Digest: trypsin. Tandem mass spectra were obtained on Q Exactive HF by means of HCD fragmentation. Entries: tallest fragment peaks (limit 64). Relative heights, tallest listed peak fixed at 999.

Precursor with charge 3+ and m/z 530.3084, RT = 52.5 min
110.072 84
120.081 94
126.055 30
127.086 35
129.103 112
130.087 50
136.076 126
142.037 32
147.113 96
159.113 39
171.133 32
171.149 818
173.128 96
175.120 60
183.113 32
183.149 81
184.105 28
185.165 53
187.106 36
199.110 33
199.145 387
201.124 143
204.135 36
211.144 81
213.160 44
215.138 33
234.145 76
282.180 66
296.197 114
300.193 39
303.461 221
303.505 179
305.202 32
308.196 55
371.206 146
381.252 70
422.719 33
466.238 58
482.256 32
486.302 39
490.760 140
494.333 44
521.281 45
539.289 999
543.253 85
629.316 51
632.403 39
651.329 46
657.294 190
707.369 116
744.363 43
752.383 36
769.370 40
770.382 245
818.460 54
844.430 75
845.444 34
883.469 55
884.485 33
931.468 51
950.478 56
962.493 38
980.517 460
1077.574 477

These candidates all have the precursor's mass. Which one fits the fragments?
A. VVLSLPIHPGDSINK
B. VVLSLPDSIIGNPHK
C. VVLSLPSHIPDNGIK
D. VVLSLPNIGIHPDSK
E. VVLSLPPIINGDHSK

E, peptide VVLSLPPIINGDHSK. Matched b and y ions by option: 6 for A, 6 for B, 7 for C, 7 for D and 12 for E.

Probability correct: 99%
Annotated peaks: 539.289 y10^2+; 171.149 a2; 1077.574 y10; 980.517 y9; 199.145 b2; 770.382 y7; 657.294 y6; 371.206 y3; 201.124 internal LS; 490.760 y9^2+; 129.103 y1-18; 173.128 internal LS-28; 147.113 y1; 543.253 y5; 110.072 Imm-H; 211.144 internal LP; 183.149 internal LP-28; 234.145 y2; 381.252 b4-18; 282.180 internal VLS-18; 308.196 internal LPP; 883.469 y8; 185.165 internal VL-28; 130.087 y1-17; 213.160 internal VL; 494.333 b5-18; 300.193 internal VLS; 183.113 internal LS-18